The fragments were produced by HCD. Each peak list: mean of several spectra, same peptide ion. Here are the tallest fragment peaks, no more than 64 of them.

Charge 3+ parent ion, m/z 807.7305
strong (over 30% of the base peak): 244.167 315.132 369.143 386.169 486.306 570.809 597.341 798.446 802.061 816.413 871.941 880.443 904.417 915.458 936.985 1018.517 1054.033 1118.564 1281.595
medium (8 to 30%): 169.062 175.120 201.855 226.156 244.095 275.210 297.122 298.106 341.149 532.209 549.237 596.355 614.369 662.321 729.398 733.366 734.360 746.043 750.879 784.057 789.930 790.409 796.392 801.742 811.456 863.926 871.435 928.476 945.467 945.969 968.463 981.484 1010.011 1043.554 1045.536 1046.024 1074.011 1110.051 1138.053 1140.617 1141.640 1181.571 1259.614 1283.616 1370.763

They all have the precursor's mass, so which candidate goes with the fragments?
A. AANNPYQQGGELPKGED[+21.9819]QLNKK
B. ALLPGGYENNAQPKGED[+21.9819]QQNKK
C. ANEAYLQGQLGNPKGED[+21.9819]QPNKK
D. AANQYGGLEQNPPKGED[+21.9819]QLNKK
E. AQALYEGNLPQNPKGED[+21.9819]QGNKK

C
A count of matched b and y ions gives 3 for A, 5 for B, 17 for C, 5 for D and 4 for E.

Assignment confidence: almost certain
Assignments: {"315.132": "b3", "1018.517": "y18++", "936.985": "y17++", "802.061": "precursor-NH3+++", "1054.033": "y19++", "369.143": "b4-NH3", "816.413": "y15++", "1118.564": "y20++", "386.169": "b4", "904.417": "b17++", "597.341": "y5-NH3", "871.941": "y16-NH3++", "486.306": "y4", "226.156": "PK internal", "614.369": "y5", "169.062": "b2-NH3", "298.106": "b3-NH3", "549.237": "b5", "1045.536": "y19-NH3++", "801.742": "precursor-H2O+++", "746.043": "y20+++", "1010.011": "y18-NH3++", "1138.053": "b21++", "1074.011": "b20++", "275.210": "y2", "532.209": "b5-NH3", "1046.024": "y19-NH3++ iso1", "928.476": "y17-NH3++", "244.095": "NE internal", "784.057": "y21+++", "1110.051": "y20-NH3++", "871.435": "y16-H2O++", "662.321": "b6", "968.463": "b18++", "297.122": "b3-H2O", "734.360": "y6-NH3", "1259.614": "b12", "733.366": "y6-H2O"}